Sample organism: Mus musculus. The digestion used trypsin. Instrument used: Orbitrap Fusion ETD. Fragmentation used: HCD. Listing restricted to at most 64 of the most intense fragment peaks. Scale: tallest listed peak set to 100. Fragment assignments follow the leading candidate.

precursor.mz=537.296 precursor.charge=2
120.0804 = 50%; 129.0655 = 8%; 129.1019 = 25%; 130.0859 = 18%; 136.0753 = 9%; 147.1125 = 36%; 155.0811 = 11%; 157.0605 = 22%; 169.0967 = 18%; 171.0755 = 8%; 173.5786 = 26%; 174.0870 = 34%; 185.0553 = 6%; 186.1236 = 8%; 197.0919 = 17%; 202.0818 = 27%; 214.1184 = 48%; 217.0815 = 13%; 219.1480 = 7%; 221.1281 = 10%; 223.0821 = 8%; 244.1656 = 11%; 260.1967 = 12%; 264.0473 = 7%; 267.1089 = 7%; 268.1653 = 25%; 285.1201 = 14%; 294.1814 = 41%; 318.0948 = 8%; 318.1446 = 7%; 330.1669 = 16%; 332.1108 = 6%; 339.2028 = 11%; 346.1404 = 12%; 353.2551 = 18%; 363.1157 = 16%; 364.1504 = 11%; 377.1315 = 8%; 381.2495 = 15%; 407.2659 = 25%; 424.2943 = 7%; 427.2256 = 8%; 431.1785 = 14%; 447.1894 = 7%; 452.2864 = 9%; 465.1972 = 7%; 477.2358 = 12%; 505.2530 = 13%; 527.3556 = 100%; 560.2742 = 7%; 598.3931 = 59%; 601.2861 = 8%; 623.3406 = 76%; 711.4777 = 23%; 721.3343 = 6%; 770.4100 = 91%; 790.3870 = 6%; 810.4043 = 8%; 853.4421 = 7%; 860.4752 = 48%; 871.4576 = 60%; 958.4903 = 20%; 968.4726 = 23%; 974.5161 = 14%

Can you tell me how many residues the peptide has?
Peptide length = 10 residues.

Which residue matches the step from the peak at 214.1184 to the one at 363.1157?
They sit 148.9973 apart, and that matches cysteine (C) with methylthio (MMTS) blocking (residue mass 148.9969).

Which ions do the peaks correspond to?
147.1125 -> y1 +K, 260.1967 -> y2 +I, 527.3556 -> y5 +PGL, 598.3931 -> y6 +A, 711.4777 -> y7 +L, 860.4752 -> y8 +C[+45.9877], 974.5161 -> y9 +N, 214.1184 -> b2 +VN, 363.1157 -> b3 +C[+45.9877], 129.1019 -> y1-H2O, 130.0859 -> y1-NH3, 197.0919 -> b2-NH3, 186.1236 -> a2, 268.1653 -> internal-PGL, 339.2028 -> internal-LAPG, 377.1315 -> internal-NC[+45.9877]L, 381.2495 -> internal-PGLI, 431.1785 -> internal-C[+45.9877]LAP

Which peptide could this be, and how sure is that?
VNC[+45.9877]LAPGLIK, probability 0.99
Likely also present: NSTFSELFK (2+, m/z 536.77): 202.0818 -> b2, 294.1814 -> y2, 407.2659 -> y3, 623.3406 -> y5, 770.4100 -> y6, 871.4576 -> y7, 958.4903 -> y8